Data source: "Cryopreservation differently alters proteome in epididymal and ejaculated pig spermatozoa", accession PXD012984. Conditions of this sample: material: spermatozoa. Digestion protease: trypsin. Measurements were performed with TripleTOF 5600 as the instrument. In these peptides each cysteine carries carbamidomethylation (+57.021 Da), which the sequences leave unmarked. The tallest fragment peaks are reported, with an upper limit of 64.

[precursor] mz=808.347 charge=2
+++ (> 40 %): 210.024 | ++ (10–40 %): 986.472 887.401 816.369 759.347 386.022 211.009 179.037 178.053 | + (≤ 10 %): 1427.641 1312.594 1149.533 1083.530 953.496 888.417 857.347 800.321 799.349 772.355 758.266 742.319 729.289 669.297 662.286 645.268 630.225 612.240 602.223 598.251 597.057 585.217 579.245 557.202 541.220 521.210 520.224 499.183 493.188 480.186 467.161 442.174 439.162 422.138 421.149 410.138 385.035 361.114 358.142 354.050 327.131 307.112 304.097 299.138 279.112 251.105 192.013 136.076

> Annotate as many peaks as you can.
y5: 662.286
y6: 759.347
y7: 816.369
y8: 887.401
y9: 986.472
y10: 1149.533
y11: 1312.594
y12: 1427.641
b3: 304.097
b4: 467.161
b5: 630.225
b6: 729.289
b7: 800.321
b8: 857.347
y5-17: 645.268
y6-17: 742.319
a4: 439.162
a5: 602.223
p-18(2+): 799.349
internal-MDY: 410.138
imm Y: 136.076

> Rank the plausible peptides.
GMDYYVAGPPCTER, 99%

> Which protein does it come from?
Sperm microtubule inner protein 6 (SPMIP6, A0A8D1R1W0), residues 210 to 223 (other genes whose proteins hold it: 2).

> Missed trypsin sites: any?
None present.

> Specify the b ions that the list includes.
b3, b4, b5, b6, b7 and b8.

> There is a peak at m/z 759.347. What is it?
m/z 759.347 is y6: the last 6 residues (PPCTER), charge 1+.